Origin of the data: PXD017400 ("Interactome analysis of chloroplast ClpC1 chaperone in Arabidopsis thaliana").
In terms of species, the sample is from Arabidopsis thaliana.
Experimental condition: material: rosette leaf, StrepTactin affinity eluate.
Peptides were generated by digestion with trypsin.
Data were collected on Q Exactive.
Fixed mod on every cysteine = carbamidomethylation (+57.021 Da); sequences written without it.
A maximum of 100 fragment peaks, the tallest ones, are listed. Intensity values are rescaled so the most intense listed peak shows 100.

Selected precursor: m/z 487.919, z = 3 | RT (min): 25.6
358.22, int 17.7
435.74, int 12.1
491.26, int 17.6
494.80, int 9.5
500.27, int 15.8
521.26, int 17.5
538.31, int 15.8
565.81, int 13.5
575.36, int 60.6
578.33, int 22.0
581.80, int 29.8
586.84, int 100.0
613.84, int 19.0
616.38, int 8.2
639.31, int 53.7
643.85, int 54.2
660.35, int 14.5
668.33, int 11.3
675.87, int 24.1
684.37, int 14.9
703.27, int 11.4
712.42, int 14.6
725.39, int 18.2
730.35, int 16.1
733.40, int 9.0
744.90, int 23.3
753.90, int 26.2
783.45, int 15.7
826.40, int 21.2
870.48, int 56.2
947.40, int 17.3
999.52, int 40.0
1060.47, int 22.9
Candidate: ALDYESAHPFIAK 99%
Chemical formula: C68H100N16O20
Calculated monoisotopic mass: 1460.7300 Da
Share of listed intensity explained: 38%
Measured neutral mass: 1460.735 Da
Order not shown by the fragments: A1-L2, P9-K13
Peak labels: y5 at 575.36, y8 at 870.48, y11++ at 639.31, y9 at 999.52, y10++ at 581.80, y9-H2O++ at 491.26, y9++ at 500.27, y7 at 783.45, y6 at 712.42, y8++ at 435.74